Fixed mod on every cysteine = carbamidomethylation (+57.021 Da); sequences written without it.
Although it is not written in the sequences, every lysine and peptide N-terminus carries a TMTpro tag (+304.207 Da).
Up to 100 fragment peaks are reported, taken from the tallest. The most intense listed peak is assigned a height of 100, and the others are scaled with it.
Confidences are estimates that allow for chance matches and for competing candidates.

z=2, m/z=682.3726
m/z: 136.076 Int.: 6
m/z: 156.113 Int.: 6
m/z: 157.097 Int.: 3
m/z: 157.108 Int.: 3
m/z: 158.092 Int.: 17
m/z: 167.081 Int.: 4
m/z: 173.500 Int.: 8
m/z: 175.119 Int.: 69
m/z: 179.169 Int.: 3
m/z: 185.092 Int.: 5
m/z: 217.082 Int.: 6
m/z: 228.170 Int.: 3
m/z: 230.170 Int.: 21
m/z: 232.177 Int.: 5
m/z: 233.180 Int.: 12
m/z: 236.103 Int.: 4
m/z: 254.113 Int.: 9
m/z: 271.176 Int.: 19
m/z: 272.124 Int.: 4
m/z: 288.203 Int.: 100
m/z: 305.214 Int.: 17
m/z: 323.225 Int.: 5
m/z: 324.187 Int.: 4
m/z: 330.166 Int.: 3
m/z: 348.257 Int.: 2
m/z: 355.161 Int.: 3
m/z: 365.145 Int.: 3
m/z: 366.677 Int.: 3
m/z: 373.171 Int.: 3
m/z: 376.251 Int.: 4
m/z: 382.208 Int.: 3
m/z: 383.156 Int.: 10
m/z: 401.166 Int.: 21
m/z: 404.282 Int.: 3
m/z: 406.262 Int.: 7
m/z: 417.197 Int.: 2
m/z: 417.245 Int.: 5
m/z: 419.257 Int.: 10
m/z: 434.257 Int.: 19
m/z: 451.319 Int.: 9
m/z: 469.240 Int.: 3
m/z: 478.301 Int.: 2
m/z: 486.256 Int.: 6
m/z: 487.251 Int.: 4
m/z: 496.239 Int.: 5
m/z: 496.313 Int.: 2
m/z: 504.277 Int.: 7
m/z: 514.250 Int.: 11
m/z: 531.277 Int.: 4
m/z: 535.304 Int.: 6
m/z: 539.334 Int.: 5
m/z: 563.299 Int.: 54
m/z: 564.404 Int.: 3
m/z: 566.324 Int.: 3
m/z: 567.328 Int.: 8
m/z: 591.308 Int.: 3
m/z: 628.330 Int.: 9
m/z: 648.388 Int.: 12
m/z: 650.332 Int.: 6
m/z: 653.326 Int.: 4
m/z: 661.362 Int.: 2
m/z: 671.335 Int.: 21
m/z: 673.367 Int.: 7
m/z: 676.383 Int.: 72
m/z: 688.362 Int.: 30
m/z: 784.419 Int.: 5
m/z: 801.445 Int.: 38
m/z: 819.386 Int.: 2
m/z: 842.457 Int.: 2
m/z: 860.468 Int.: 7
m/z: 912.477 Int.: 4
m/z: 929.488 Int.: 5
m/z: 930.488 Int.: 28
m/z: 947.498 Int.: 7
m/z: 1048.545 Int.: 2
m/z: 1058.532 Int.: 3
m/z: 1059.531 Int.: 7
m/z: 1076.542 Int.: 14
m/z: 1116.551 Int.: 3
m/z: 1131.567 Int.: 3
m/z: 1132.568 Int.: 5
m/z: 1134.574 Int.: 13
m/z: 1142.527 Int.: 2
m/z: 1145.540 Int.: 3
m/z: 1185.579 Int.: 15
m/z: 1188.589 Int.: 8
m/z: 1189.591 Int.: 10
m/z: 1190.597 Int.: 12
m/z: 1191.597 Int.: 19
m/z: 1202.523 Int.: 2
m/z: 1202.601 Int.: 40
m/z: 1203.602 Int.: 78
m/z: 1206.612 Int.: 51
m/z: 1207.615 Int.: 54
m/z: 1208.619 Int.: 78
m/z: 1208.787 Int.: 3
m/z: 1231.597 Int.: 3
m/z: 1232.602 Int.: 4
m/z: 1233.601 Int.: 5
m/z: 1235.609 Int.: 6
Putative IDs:
1. EELPSSELR: very high
Modifications: only the fixed ones
Chemical formula: C52[13C]7H99N13[15N]2O21
Theoretical neutral mass: 1362.7315 Da
Mass error: -0.7 ppm
Intensity explained: 52%
Backbone bonds with an ion: 8 of 8
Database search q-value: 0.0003
Protein's organism: Rattus norvegicus
Precursor neutral mass: 1362.731 Da
Matched peaks: 157.10 [int(PS-CO)], 157.11 [y1-H2O], 158.09 [y1-NH3], 167.08 [int(PS-H2O)], 175.12 [y1], 185.09 [int(PS)], 217.08 [int(SE)], 254.11 [int(PSS-H2O)], 271.18 [y2-NH3], 272.12 [int(PSS)], 288.20 [y2], 305.21 [cleaved tag], 330.17 [int(SEL)], 401.17 [int(PSSE)], 406.26 [a1], 417.20 [int(SSEL)], 417.25 [y3], 434.26 [b1], 487.25 [y4-NH3], 504.28 [y4], 514.25 [int(PSSEL)], 535.30 [a2], 563.30 [b2], 591.31 [y5], 648.39 [a3], 671.34 [y6-NH3], 673.37 [precursor-H2O++], 676.38 [b3], 688.36 [y6], 784.42 [y7-NH3], 801.45 [y7], 842.46 [b5-H2O], 860.47 [b5], 912.48 [y8-H2O], 929.49 [b6-H2O], 930.49 [y8], 947.50 [b6], 1048.55 [a7], 1058.53 [b7-H2O], 1076.54 [b7]

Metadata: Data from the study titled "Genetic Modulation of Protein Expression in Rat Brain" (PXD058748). Sampled organism(s): Rattus norvegicus. The enzyme used for digestion was trypsin. Acquired on Orbitrap Fusion with HCD.